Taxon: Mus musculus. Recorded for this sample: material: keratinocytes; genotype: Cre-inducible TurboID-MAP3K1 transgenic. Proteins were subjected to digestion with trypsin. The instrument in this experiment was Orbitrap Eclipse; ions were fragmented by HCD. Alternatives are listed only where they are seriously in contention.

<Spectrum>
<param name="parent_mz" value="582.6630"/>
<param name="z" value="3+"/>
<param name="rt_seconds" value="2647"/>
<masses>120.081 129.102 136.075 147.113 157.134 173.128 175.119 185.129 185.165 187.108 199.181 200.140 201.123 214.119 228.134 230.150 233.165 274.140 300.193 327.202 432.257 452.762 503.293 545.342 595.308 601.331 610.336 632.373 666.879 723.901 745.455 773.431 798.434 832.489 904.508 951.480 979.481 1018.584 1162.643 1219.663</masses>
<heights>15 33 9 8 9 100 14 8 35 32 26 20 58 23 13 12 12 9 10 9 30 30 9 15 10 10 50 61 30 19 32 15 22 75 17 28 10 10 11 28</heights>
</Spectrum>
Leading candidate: SLVNLGGSK[Carboxymethyl]SISISVAR (likely)
Measured neutral mass: 1744.967 Da
Assigned peaks:
175.119 y1
432.257 y4
545.342 y5
632.373 y6
745.455 y7
832.489 y8
1018.584 y9
1162.643 y11
1219.663 y12
610.336 y12++
666.879 y13++
723.901 y14++
773.431 y15++
201.123 b2
300.193 b3
601.331 b12++
173.128 a2
187.108 internal SV
200.140 internal NL-CO
214.119 internal VN
228.134 internal NL
274.140 internal SK[Carboxymethyl]
327.202 internal LVN